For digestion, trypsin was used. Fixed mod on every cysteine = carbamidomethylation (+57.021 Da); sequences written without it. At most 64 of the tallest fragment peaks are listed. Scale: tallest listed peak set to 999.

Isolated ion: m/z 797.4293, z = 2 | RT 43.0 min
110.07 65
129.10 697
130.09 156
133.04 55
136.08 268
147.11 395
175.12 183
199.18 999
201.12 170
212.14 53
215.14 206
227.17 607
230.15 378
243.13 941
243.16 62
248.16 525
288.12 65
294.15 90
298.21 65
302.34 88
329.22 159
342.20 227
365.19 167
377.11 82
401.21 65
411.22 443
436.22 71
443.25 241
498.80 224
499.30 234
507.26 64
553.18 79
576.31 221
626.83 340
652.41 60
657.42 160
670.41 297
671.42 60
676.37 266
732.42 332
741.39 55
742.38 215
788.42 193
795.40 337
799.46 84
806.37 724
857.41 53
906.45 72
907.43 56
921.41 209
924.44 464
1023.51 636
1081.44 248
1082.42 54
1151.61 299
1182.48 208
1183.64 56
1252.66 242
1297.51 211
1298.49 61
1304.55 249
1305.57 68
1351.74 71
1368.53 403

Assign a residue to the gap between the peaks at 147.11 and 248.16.
Taking the difference yields 101.05, in agreement with threonine (T), residue mass 101.05.

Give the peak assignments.
y1-H2O = 129.10, y1-NH3 = 130.09, imm. Y = 136.08, y1 = 147.11, int(VT) = 201.12, a2 = 215.14, y2-H2O = 230.15, b2 = 243.13, y2 = 248.16, int(VTK) = 329.22, b3 = 342.20, y3 = 411.22, b4 = 443.25, y10^2+ = 576.31, y11^2+ = 626.83, b6-H2O = 652.41, b6 = 670.41, y12^2+ = 676.37, p-H2O^2+ = 788.42, y7 = 795.40, b7 = 799.46, y8-H2O = 906.45, y8-NH3 = 907.43, y8 = 924.44, y9 = 1023.51, y10 = 1151.61, b11 = 1183.64, y11 = 1252.66, y12 = 1351.74

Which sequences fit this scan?
LEVTKVEGNNVYTK (confident, 99%)

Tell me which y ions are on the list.
y1, y2, y3, y7, y8, y9, y10, y11 and y12.

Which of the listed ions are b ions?
b2, b3, b4, b6, b7 and b11.

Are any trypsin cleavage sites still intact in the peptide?
1; cleavage was missed after K5.